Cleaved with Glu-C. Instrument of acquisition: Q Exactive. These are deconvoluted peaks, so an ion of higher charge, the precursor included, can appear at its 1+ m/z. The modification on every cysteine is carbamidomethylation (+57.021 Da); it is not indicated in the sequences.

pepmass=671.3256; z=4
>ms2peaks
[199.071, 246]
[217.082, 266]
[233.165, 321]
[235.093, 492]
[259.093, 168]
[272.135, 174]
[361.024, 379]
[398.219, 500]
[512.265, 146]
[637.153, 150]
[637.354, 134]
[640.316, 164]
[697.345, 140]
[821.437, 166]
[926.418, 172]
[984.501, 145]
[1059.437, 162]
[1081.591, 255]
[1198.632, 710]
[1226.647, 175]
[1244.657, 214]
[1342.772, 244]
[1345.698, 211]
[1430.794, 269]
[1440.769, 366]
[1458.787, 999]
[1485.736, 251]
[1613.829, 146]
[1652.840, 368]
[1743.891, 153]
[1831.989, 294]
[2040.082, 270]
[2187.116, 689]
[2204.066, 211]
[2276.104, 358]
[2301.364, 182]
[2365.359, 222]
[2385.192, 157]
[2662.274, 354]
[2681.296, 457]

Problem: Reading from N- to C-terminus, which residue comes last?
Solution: It is glutamate (E).

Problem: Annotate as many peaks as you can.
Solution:
  235.09 y2 +SE
  398.22 b3 +FLH
  512.27 b4 +N
  640.32 b5 +Q
  697.35 b6 +G
  1081.59 b9 +KQK
  1244.66 b10 +Y
  1345.70 b11 +T
  1458.79 b12 +L
  1831.99 b15 +PLY
  2040.08 b17 +HA
  2187.12 b18 +M[Oxidation]
  217.08 y2-H2O
  1226.65 b10-H2O
  1440.77 b12-H2O
  233.17 a2
  1430.79 a12

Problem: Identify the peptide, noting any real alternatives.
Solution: FLHNQGKQKYTLPLYHAM[Oxidation]M[Oxidation]GGSE, probability 98%

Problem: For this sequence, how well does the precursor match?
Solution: The calculated m/z comes out at 671.3255, for an error of +0.1 ppm.

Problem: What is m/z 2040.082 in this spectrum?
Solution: It is b17 at m/z 2040.082: the first 17 residues (FLHNQGKQKYTLPLYHA), charge 1+.

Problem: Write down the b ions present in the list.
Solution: b3, b4, b5, b6, b9, b10, b11, b12, b15, b17 and b18.

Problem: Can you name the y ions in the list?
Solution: y2.